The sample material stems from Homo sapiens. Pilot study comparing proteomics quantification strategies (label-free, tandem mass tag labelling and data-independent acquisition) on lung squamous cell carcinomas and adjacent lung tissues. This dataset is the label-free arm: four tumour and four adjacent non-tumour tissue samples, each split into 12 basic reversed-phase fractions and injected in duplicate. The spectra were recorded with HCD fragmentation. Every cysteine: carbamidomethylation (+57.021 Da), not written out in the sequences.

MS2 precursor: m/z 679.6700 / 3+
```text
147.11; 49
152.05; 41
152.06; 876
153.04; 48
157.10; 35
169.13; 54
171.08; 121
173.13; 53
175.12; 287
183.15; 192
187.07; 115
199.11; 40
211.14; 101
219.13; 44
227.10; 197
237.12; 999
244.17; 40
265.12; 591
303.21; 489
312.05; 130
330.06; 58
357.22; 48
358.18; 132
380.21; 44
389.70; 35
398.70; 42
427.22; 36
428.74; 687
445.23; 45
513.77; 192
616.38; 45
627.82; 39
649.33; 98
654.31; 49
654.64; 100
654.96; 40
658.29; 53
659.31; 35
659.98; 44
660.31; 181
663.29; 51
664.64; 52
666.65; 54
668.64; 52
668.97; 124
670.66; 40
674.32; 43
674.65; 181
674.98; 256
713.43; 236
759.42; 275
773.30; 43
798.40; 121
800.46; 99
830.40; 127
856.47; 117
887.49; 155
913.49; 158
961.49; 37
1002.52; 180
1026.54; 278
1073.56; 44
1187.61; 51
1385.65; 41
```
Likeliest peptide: TYIPLM(+15.99)DNADSSPVVDKR, probability 99%
Molecular formula: C87H141N23O31S | Calculated monoisotopic mass: 2035.9885 Da | Mass error: -0.1 ppm | Protein match: Kinectin (KTN1, Q86UP2) | Organism: Homo sapiens | Order not fixed by the main ion series: T1-Y2, P4-D7, V14-D16
Ions assigned: 175.12 = y1 | 303.21 = y2 | 616.38 = y5 | 713.43 = y6 | 357.22 = y6^2 | 800.46 = y7 | 887.49 = y8 | 1002.52 = y9 | 1073.56 = y10 | 1187.61 = y11 | 830.40 = y15^2 | 265.12 = b2 | 1385.65 = y13-CH4SO | 798.40 = y15-CH4SO^2 | 237.12 = a2 | 358.18 = internal PLM(+15.99)